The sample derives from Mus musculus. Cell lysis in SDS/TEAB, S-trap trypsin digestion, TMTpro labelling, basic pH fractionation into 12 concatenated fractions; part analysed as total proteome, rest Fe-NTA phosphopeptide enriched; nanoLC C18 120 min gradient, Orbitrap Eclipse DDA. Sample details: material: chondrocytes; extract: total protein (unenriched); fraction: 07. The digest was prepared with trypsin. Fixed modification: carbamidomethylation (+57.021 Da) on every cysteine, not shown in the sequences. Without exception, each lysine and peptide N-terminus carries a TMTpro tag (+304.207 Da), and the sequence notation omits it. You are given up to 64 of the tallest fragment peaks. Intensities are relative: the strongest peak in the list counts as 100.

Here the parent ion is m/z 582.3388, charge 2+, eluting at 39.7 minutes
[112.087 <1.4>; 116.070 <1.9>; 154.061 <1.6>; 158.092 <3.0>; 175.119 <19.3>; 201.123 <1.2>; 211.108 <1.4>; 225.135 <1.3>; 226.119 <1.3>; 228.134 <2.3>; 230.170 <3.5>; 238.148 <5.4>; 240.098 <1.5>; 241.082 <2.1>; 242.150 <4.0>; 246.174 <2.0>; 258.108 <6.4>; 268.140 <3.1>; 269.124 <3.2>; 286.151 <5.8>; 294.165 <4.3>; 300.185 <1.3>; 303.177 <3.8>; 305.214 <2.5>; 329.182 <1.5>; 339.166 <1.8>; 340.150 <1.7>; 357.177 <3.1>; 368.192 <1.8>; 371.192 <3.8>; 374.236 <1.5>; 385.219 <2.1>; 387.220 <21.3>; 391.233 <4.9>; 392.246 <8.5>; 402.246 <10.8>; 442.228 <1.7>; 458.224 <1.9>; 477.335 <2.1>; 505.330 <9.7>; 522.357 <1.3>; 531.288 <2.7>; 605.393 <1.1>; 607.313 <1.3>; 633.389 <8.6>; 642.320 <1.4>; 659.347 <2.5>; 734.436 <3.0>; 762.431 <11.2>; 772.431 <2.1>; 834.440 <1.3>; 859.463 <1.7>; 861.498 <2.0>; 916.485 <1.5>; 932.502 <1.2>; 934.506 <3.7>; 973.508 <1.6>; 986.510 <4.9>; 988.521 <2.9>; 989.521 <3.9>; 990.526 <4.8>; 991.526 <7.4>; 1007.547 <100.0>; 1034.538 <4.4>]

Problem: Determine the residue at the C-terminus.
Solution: R, arginine.

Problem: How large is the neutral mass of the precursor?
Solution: From (m/z − 1.00728) × 2 we get 1162.663 Da.

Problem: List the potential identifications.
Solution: SIQEVQR [0.99]

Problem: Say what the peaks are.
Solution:
  112.087 R-NH3 immonium
  158.092 y1-NH3
  175.119 y1
  286.151 y2-NH3
  303.177 y2
  305.214 intact tag
  339.166 int(QEV-H2O)
  357.177 int(QEV)
  371.192 int(IQE)
  385.219 y3-NH3
  392.246 b1
  402.246 y3
  477.335 a2
  505.330 b2
  531.288 y4
  605.393 a3
  633.389 b3
  642.320 y5-NH3
  659.347 y5
  734.436 a4
  762.431 b4
  772.431 y6
  861.498 b5

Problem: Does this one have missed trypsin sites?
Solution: None.

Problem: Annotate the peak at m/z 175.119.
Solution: m/z 175.119 corresponds to y1, i.e. the last residue (R), charge 1+.